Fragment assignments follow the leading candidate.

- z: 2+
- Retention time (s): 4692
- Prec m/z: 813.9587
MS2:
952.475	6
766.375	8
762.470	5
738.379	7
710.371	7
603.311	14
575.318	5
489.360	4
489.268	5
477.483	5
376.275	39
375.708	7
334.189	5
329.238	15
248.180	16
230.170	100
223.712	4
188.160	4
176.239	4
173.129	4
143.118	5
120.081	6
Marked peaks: 230.17 [intact tag], 329.24 [b1], 376.28 [y1], 489.27 [b2], 489.36 [y2], 575.32 [a3], 603.31 [b3], 738.38 [a4], 762.47 [y4], 766.38 [b4], 952.48 [b6]
Peptide: [+229.1629]-VC[+57.0215]NYVSWIK[+229.1629] (high)
Theoretical neutral mass: 1625.9005 Da; Error: +1.4 ppm; Share of listed intensity explained: 76%; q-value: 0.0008; Protein: Serine protease 1 (PRSS1, P00760); Location: 232-240; Protein's organism: Bos taurus; Residues whose order the peaks leave open: none

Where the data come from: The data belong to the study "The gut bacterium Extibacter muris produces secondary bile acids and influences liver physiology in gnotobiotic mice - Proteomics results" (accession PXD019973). The sample comes from Mus musculus. Sample details: material: liver. The protease here was trypsin. Mass spectrometer: Q Exactive HF.